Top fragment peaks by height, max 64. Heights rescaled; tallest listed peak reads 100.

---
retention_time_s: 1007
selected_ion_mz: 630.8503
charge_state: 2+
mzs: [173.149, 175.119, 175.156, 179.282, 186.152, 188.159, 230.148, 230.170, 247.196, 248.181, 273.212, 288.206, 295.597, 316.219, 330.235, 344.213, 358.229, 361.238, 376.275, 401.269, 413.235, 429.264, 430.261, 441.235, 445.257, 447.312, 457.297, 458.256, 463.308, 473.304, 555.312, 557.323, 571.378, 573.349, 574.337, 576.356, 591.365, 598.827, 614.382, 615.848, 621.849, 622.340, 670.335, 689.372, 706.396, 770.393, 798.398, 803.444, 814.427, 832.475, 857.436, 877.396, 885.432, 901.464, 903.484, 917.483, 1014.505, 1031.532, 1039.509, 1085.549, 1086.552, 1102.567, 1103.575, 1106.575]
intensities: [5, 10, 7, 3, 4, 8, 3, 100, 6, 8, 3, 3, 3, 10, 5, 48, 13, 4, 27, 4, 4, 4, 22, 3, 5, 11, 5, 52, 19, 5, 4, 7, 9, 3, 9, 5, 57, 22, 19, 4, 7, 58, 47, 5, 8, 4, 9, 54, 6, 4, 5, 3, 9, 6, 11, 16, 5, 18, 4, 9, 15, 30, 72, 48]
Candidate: [+229.1629]-NNPDQSK[+229.1629] 99%
Modifications: a TMT 6/10/11-plex tag on the N-terminus and a TMT 6/10/11-plex tag on K7 | Formula: C47[13C]8H91N13[15N]2O18 | Theoretical neutral mass: 1259.6876 Da | Precursor error: -1.2 ppm | Cleavages seen: 6 of 6 | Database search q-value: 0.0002 | Protein: U3 small nucleolar ribonucleoprotein protein MPP10 (Mphosph10, Q810V0) | Precursor neutral mass: 1259.686 Da | Residues the ladder does not order: none
Peak identities:
376.275 → y(1) +K[+229.1629]
463.308 → y(2) +S
591.365 → y(3) +Q
706.396 → y(4) +D
803.444 → y(5) +P
917.483 → y(6) +N
344.213 → b(1) +[+229.1629]-N
458.256 → b(2) +N
555.312 → b(3) +P
670.335 → b(4) +D
798.398 → b(5) +Q
885.432 → b(6) +S
573.349 → y(3)-H2O
574.337 → y(3)-NH3
689.372 → y(4)-NH3
316.219 → a(1)
430.261 → a(2)
770.393 → a(5)
857.436 → a(6)
621.849 → precursor-H2O^2
622.340 → precursor-NH3^2
230.170 → tag ion

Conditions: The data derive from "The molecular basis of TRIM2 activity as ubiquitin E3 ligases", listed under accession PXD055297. Organisms in this study: Homo sapiens and Mus musculus. The digestion used trypsin. Precursor fragmentation: HCD.